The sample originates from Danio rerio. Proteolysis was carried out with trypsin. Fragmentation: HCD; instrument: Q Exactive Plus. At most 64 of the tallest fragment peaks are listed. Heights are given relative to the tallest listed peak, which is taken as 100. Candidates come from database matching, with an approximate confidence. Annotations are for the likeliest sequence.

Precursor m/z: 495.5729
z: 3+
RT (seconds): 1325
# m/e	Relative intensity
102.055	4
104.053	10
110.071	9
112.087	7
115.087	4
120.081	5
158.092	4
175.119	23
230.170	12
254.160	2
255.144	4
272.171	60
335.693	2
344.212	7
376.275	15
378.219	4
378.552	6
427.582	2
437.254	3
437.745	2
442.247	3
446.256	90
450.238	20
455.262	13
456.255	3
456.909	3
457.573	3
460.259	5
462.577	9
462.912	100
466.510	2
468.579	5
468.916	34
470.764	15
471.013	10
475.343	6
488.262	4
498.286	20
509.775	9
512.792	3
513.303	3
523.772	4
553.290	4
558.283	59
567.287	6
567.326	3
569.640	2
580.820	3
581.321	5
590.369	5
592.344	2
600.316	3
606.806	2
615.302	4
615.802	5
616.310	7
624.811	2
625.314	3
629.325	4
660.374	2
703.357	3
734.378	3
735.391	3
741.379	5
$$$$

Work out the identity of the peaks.
104.053	imm. M
112.087	imm. R-17
120.081	imm. F
158.092	y1-17
175.119	y1
230.170	cleaved tag
254.160	y2-18
255.144	y2-17
272.171	y2
344.212	b2
450.238	b8^2
462.912	parent-98^3
488.262	y4-98
498.286	b4
523.772	b9^2
558.283	b10-98^2
606.806	b11-98^2
629.325	b5

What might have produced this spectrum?
(+229.16)-GGPGMGGRFS(+79.97)PR - 99%

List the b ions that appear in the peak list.
b2, b4, b5, b8 and b9.

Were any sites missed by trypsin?
The peptide has 1, after R8.